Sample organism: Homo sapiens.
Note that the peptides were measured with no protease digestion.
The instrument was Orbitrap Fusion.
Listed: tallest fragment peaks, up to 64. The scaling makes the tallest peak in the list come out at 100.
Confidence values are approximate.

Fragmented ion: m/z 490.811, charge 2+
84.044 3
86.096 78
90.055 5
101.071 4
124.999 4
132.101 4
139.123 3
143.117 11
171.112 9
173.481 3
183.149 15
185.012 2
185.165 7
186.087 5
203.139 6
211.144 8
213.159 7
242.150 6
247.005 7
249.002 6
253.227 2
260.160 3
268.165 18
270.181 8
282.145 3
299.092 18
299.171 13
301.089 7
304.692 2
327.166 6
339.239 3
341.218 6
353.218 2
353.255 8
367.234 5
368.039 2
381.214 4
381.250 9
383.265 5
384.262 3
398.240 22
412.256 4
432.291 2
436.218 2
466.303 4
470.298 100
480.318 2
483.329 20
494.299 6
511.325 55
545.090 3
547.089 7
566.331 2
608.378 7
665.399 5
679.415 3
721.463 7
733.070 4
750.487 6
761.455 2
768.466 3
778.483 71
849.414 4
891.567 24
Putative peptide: VLQGIPLGLA (prob. 0.99)
Formula: C46H81N11O12
Monoisotopic mass: 979.6066 Da
Share of listed intensity explained: 79%
Bonds covered: 8 of 9
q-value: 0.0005
Protein's organism: Homo sapiens
Measured neutral mass: 979.607 Da
Stretches of unproven order: V1-L2
Ion assignments:
84.044 3 immonium Q-NH3
86.096 78 immonium L/I
90.055 5 y1+
101.071 4 immonium Q
124.999 4 ?
132.101 4 ?
139.123 3 ?
143.117 11 int. GI-CO
171.112 9 int. GI
173.481 3 ?
183.149 15 int. IP-CO
185.012 2 ?
185.165 7 a2+
186.087 5 int. QG
203.139 6 y2+
211.144 8 int. IP
213.159 7 b2+
242.150 6 y3-H2O+
247.005 7 ?
249.002 6 ?
253.227 2 ?
260.160 3 y3+
268.165 18 int. GIP
270.181 8 ?
282.145 3 ?
299.092 18 ?
299.171 13 int. LQG
301.089 7 ?
304.692 2 ?
327.166 6 ?
339.239 3 ?
341.218 6 b3+
353.218 2 ?
353.255 8 ?
367.234 5 ?
368.039 2 ?
381.214 4 b4-NH3+
381.250 9 int. GIPL
383.265 5 ?
384.262 3 ?
398.240 22 b4+
412.256 4 int. LQGI
432.291 2 ?
436.218 2 ?
466.303 4 ?
470.298 100 y5+
480.318 2 ?
483.329 20 a5+
494.299 6 b5-NH3+
511.325 55 b5+
545.090 3 ?
547.089 7 ?
566.331 2 ?
608.378 7 b6+
665.399 5 ?
679.415 3 ?
721.463 7 b7+
733.070 4 ?
750.487 6 a8+
761.455 2 b8-NH3+
768.466 3 y8+
778.483 71 b8+
849.414 4 ?
891.567 24 b9+